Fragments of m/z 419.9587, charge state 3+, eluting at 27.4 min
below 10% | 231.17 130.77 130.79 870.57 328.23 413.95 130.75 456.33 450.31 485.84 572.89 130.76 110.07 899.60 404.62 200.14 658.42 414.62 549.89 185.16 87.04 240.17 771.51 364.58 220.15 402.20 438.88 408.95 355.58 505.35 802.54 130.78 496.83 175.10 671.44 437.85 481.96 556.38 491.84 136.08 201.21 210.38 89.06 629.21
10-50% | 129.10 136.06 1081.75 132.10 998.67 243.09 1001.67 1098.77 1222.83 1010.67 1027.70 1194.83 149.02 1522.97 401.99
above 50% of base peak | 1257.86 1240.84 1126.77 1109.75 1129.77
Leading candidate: KKAKTTKKIVL
Probability correct: 99%
Mods: none | Chemical formula: C58H112N16O14 | Monoisotopic mass: 1256.8544 Da | Mass error: -0.1 ppm | Bonds covered: 7 of 10 | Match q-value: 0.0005 | Precursor neutral mass: 1256.854 Da
Labelled peaks: b2²⁺ = 129.10; y1 = 132.10; internal KA = 200.14; b4-NH3²⁺ = 220.15; y2 = 231.17; b2-NH3 = 240.17; b3 = 328.23; precursor-H2O³⁺ = 413.95; b4 = 456.33; b9-H2O²⁺ = 505.35; y10-H2O²⁺ = 556.38; b6 = 658.42; y7 = 802.54; y9 = 1001.67; b9-NH3 = 1010.67; b9 = 1027.70; a10 = 1098.77; b10-NH3 = 1109.75; b10 = 1126.77; y10 = 1129.77; precursor = 1257.86

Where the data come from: The specimen is from Homo sapiens. Experimental condition: material: lung tumor tissue; clinical group: non-small cell lung carcinoma; extract: MHC class I immunoprecipitation (W6/32), eluted peptides. Digestion protocol: none (no protease). The experiment used orbitrap as its mass spectrometer.